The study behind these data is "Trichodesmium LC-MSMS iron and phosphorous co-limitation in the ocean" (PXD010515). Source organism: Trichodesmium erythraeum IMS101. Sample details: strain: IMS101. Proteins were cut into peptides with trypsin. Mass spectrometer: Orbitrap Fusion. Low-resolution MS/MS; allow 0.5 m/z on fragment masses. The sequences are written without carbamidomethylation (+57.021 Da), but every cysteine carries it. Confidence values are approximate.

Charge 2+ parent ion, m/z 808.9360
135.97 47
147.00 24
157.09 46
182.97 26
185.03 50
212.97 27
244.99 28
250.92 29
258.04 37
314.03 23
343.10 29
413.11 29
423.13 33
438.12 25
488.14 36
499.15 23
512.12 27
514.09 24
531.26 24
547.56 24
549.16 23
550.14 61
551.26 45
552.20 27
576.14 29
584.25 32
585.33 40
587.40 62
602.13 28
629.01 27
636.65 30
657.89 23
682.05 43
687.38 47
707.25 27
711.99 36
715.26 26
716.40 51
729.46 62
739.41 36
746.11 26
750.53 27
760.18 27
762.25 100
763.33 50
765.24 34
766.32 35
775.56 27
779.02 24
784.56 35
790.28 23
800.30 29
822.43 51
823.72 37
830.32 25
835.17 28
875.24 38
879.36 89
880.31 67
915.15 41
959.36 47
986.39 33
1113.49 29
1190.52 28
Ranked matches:
- ALELNSNLPNIYQK: secure
Mods: none
Elemental formula: C72H117N19O23
Calculated monoisotopic mass: 1615.8570 Da
Mass error: +0.3 ppm
Explained intensity: 19%
Protein: Glycosyl transferase, family 2 (Tery_0115, Q11A62)
Species: Trichodesmium erythraeum
Ions assigned: y6+ at 762.25 | b2+ at 185.03 | y6+ 13C at 763.33 | Imm-Y at 135.97 | a2+ at 157.09 | y7+ at 875.24 | y10+ at 1190.52 | y3+ at 438.12 | y1+ at 147.00 | b3+ at 314.03